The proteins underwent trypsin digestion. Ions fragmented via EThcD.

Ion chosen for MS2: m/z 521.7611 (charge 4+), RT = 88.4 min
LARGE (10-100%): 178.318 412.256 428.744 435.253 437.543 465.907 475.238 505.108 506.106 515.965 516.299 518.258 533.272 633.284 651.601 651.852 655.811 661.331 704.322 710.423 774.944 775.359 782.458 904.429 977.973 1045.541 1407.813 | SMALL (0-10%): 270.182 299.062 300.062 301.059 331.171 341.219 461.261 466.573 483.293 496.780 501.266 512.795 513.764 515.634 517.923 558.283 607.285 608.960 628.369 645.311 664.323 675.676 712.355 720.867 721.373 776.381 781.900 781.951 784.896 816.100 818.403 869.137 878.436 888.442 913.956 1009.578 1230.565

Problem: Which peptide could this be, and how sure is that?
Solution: LFDGLRHDSGDPIQWAEK (0.99)

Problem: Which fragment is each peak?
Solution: 533.272 y4 | 661.331 y5 | 331.171 z3 | 645.311 z5 | 818.403 z14 2+ | 904.429 z16 2+ | 607.285 b11 2+ | 655.811 b12 2+ | 437.543 b12 3+ | 712.355 b13 2+ | 475.238 b13 3+ | 776.381 b14 2+ | 517.923 b14 3+ | 428.744 c7 2+ | 558.283 c10 2+ | 664.323 c12 2+ | 720.867 c13 2+ | 784.896 c14 2+ | 977.973 c17 2+ | 518.258 z4+H | 1230.565 z11+H | 721.373 c13 2+ iso1

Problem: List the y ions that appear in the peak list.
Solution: y4 and y5.

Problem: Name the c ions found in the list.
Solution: c7, c10, c12, c13, c14 and c17.

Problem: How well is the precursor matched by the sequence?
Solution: The calculated m/z is 521.7604, so the error is +1.4 ppm.